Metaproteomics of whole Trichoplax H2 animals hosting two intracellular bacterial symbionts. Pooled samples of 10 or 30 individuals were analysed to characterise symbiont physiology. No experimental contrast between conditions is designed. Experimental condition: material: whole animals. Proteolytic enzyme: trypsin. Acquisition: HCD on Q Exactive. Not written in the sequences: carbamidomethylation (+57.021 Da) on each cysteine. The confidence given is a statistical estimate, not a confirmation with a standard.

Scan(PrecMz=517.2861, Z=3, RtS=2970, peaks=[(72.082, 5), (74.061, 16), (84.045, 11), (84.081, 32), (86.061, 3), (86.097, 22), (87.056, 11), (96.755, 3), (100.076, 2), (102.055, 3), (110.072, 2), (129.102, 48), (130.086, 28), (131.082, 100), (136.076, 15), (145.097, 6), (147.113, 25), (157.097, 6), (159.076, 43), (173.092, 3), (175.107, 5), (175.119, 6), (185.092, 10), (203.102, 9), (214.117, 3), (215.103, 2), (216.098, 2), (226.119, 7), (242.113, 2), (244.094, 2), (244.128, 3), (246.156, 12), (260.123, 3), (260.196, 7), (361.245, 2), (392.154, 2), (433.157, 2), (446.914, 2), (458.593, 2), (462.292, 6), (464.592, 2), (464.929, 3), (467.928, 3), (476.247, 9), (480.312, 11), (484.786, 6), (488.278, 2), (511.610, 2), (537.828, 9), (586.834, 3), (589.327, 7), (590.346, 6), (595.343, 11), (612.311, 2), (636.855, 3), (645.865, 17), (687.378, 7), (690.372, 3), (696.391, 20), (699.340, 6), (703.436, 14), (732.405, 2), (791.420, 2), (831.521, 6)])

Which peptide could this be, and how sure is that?
SATTDDKKLQTTLK
Certainty: 99%

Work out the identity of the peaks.
m/z 147.113: y1+
m/z 74.061: y1++
m/z 260.196: y2+
m/z 361.245: y3+
m/z 462.292: y4+
m/z 590.346: y5+
m/z 703.436: y6+
m/z 831.521: y7+
m/z 480.312: y8++
m/z 537.828: y9++
m/z 595.343: y10++
m/z 645.865: y11++
m/z 696.391: y12++
m/z 464.592: y12+++
m/z 488.278: y13+++
m/z 159.076: b2+
m/z 260.123: b3+
m/z 129.102: y1-H2O+
m/z 130.086: y1-NH3+
m/z 586.834: y10-NH3++
m/z 636.855: y11-H2O++
m/z 687.378: y12-H2O++
m/z 242.113: b3-H2O+
m/z 131.082: a2+
m/z 511.610: prec-NH3+++
m/z 145.097: AT-CO internal
m/z 173.092: AT internal
m/z 175.107: TT-CO internal
m/z 185.092: TT-H2O internal
m/z 203.102: TT internal
m/z 244.128: DK internal
m/z 433.157: TTDD internal
m/z 84.045: immonium Q-NH3
m/z 84.081: immonium K-NH3
m/z 86.097: immonium L/I